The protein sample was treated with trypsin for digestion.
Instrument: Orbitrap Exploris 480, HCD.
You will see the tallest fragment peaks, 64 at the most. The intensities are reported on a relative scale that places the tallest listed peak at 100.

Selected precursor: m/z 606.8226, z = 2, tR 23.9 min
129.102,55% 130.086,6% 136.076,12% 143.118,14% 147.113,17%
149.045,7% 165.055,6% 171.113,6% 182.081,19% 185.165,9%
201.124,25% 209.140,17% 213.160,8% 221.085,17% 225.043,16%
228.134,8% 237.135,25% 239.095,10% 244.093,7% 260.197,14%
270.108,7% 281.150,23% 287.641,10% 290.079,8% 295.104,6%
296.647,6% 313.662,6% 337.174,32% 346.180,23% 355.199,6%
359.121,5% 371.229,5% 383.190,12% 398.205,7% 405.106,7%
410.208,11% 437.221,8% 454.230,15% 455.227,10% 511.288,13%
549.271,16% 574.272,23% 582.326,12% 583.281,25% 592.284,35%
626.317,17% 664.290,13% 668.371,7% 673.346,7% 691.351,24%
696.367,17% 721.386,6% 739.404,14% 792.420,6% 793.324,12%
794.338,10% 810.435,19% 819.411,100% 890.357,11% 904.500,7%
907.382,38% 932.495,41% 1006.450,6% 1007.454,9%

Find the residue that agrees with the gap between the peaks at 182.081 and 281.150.
The spacing of 99.069 matches valine (V), whose residue mass is 99.068.

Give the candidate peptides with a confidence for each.
#1 HVPGGGSVQIVY, high, 99%

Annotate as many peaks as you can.
136.076 is imm. Y | 182.081 is y1 | 185.165 is internal IV-CO | 209.140 is a2 | 213.160 is internal IV | 228.134 is internal VQ | 237.135 is b2 | 281.150 is y2 | 287.641 is b7-H2O++ | 296.647 is b7++ | 337.174 is b8-H2O++ | 346.180 is b8++ | 410.208 is b9++ | 455.227 is internal PGGGSV | 574.272 is b7-H2O | 592.284 is b7 | 673.346 is b8-H2O | 691.351 is b8 | 819.411 is b9 | 904.500 is a10 | 932.495 is b10

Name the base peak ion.
The ion b9 accounts for m/z 819.411: the first 9 residues (HVPGGGSVQ), charge 1+.

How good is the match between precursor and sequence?
Calculated m/z 606.8222 implies an error of +0.6 ppm.